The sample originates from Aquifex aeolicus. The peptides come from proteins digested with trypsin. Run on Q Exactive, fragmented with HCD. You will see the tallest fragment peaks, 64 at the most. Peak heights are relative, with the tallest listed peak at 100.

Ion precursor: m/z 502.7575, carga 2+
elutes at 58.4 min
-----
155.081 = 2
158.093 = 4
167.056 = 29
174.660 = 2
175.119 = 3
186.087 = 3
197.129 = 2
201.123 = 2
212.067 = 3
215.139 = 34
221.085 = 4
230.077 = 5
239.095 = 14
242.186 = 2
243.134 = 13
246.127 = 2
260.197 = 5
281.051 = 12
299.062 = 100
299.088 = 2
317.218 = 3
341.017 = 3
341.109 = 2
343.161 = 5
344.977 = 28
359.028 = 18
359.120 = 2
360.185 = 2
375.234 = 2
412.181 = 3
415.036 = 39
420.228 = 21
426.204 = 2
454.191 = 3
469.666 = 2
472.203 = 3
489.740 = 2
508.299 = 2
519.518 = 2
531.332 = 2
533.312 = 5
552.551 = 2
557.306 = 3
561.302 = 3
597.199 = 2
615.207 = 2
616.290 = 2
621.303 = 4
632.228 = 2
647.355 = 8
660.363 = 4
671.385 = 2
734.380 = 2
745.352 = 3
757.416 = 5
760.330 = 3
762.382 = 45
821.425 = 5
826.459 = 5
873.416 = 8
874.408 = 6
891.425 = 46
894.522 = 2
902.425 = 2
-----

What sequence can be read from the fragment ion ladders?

The precursor is at m/z 502.7575, its charge is 2+, and its neutral mass is 1003.500 Da.

Reading from the C-terminal end, the y series starts at water plus a proton (19.018):
y2 260.197: +241.179 = tentatively K + L/I, order unknown
y3 420.228: +160.031 = C(+57.02)
y4 533.312: +113.084 = L/I
y5 647.355: +114.043 = N
y6 762.382: +115.027 = D
y7 891.425: +129.043 = E
Last y ion to whole peptide (MH+): 113.08 = L/I

b series, read from the N-terminus, beginning at a proton (1.007):
b2 243.134: +242.127 = tentatively E + L/I, or K + N, order unknown
b4 472.203: +229.069 = tentatively D + N, order unknown

What the steps support is LEDNLC(cam)[241.179]; they leave the rest open. Mass does not tell L from I, so L stands for either.

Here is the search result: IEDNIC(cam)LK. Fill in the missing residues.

- LK: calculated 241.179, observed 241.179
Peptide mass: 1003.501 Da (calculated).

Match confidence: 99%
Fragment matches: a2+ = 215.139, y2-H2O+ = 242.186, b2+ = 243.134, y2+ = 260.197, internal EDN-H2O = 341.109, internal DNI = 343.161, internal EDN = 359.120, y3+ = 420.228, b4-H2O+ = 454.191, b4+ = 472.203, y4+ = 533.312, y5+ = 647.355, y6-NH3+ = 745.352, y6+ = 762.382, y7-H2O+ = 873.416, y7+ = 891.425